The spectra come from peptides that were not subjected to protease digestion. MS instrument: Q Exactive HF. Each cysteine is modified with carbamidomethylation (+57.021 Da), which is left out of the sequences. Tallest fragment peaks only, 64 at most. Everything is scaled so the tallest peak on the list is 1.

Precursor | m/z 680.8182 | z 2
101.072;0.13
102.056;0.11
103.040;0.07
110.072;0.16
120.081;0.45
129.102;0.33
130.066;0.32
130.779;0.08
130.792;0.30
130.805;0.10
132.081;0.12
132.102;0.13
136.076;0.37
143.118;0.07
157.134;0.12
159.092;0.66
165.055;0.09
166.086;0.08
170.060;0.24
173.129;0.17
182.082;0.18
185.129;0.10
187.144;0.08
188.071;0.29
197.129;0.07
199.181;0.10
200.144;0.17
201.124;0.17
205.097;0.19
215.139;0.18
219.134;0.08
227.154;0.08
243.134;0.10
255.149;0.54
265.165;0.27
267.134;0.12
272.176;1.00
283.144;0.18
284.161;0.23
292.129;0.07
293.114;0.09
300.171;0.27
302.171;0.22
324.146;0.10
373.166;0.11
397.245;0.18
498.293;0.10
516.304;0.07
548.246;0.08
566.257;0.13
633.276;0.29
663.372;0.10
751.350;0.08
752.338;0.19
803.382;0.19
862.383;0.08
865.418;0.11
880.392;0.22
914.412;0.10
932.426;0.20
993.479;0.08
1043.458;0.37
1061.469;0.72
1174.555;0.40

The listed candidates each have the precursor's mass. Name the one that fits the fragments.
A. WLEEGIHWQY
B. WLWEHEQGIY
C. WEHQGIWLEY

Answer: A (WLEEGIHWQY).

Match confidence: 99%
Labelled peaks: a2 at 272.176, y8 at 1061.469, Imm-W at 159.092, y9 at 1174.555, y8-H2O at 1043.458, Imm-Y at 136.076, y4 at 633.276, b2 at 300.171, y7 at 932.426, y6 at 803.382, y1 at 182.082, Imm-H at 110.072, Imm-Q at 101.072, Imm-E at 102.056, b7 at 865.418, y7-H2O at 914.412, y2-NH3 at 293.114, y2-H2O at 292.129